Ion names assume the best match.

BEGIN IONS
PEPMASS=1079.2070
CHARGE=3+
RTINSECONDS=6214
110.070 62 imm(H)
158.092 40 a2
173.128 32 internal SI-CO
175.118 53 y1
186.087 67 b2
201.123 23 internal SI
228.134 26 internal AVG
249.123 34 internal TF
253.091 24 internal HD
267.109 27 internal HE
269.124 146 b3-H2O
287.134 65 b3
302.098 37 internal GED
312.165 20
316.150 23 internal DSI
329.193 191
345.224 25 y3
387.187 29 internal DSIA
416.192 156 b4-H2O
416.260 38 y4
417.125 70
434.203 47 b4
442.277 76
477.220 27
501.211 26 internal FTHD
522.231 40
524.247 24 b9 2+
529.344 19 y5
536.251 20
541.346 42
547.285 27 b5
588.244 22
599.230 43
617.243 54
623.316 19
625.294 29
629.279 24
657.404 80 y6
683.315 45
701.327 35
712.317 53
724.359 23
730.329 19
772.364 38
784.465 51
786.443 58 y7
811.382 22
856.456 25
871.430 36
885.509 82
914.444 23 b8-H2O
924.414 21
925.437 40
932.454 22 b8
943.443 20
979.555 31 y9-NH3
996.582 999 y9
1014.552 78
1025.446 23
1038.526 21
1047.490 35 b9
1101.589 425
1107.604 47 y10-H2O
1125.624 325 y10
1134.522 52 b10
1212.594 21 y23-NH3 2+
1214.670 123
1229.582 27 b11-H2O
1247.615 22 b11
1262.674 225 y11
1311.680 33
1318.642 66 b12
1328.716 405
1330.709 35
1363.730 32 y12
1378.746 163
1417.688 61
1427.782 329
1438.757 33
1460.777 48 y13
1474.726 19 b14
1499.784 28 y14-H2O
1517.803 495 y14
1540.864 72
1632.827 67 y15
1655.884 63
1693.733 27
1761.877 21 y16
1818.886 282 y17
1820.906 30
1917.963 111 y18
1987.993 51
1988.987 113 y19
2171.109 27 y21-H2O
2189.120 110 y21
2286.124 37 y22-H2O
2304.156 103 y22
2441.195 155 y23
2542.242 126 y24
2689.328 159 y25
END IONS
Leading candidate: NATFIFTHDSIAVGEDGPTHEPIEQLAGLR (0.99)
PTMs: none | Formula: C143H219N39O47 | Theoretical neutral mass: 3234.5946 Da | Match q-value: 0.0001 | Protein's organism: Staphylococcus aureus | Order not fixed by the main ion series: N1-A2, P22-I23, G28-L29

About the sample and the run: This one is from Staphylococcus aureus. Protein digestion was performed with trypsin. The experiment used Orbitrap Fusion Lumos as its mass spectrometer.